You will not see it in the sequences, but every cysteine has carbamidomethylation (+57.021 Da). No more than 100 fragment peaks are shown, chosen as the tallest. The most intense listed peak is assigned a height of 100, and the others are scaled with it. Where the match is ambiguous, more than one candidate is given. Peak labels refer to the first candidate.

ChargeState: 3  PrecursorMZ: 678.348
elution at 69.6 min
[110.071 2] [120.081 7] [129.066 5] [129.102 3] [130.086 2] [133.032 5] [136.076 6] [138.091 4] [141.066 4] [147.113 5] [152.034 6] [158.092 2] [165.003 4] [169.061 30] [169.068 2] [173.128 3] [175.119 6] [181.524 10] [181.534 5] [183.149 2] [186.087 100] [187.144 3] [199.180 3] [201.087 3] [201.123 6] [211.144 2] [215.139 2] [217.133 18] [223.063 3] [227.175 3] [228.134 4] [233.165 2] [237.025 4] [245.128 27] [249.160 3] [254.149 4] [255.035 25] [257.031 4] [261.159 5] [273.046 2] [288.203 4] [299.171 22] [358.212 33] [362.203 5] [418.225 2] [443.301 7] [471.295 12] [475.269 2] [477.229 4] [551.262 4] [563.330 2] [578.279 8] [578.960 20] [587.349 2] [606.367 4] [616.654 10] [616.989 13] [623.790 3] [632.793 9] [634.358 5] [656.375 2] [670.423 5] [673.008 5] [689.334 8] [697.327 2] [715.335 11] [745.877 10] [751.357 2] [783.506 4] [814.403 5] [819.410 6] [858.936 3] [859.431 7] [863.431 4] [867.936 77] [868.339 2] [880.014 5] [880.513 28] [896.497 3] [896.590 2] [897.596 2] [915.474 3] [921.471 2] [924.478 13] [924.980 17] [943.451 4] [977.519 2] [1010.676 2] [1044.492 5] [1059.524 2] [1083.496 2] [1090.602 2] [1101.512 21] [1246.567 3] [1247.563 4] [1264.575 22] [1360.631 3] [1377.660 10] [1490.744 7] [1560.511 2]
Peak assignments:
* 110.071 = immonium H
* 120.081 = immonium F
* 129.102 = y1-H2O
* 130.086 = y1-NH3
* 136.076 = immonium Y
* 147.113 = y1
* 158.092 = a2
* 169.061 = b2-NH3
* 183.149 = internal-LP-CO
* 186.087 = b2
* 199.180 = internal-LL-CO
* 211.144 = internal-LP
* 217.133 = internal-PF-CO
* 227.175 = internal-LL
* 245.128 = internal-PF
* 261.159 = y2
* 299.171 = b3
* 358.212 = internal-LPF
* 362.203 = y3
* 471.295 = internal-LPFL
* 477.229 = y4
* 551.262 = y10²⁺
* 578.279 = y5
* 578.960 = y15³⁺
* 616.654 = y16³⁺
* 616.989 = y16³⁺ isotope
* 623.790 = y11-H2O²⁺
* 632.793 = y11²⁺
* 634.358 = internal-PFLLY
* 656.375 = b6
* 689.334 = y12²⁺
* 697.327 = y6-H2O
* 715.335 = y6
* 745.877 = y13²⁺
* 814.403 = y7
* 819.410 = y14²⁺
* 858.936 = y15-H2O²⁺
* 859.431 = y15-NH3²⁺
* 867.936 = y15²⁺
* 915.474 = y16-H2O²⁺
* 924.478 = y16²⁺
* 924.980 = y16²⁺ isotope
* 943.451 = y8
* 1044.492 = y9
* 1083.496 = y10-H2O
* 1101.512 = y10
* 1246.567 = y11-H2O
* 1247.563 = y11-H2O isotope
* 1264.575 = y11
* 1360.631 = y12-NH3
* 1377.660 = y12
* 1490.744 = y13
Peptide call: GQLPFLLYGTEVHTDTNK [0.99]
Modified residues: none; Share of listed intensity explained: 74%; Backbone bonds with an ion: 16 of 17; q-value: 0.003; Organism: Homo sapiens; Peptide ends: one end was not made by the enzyme; Order taken from the database: G1-Q2

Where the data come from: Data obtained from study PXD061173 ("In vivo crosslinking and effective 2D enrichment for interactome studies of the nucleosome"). The biological material was derived from Homo sapiens. Sample details: strain: K562; material: whole cells; treatment: in vivo crosslinking with DSBSO; dose: 2 mM DSBSO; extract: DBCO bead affinity enrichment of crosslinked peptides, size exclusion fractionation; fraction: SEC fraction 10. Digestion was done with trypsin. Recorded with HCD fragmentation (instrument: Orbitrap Eclipse).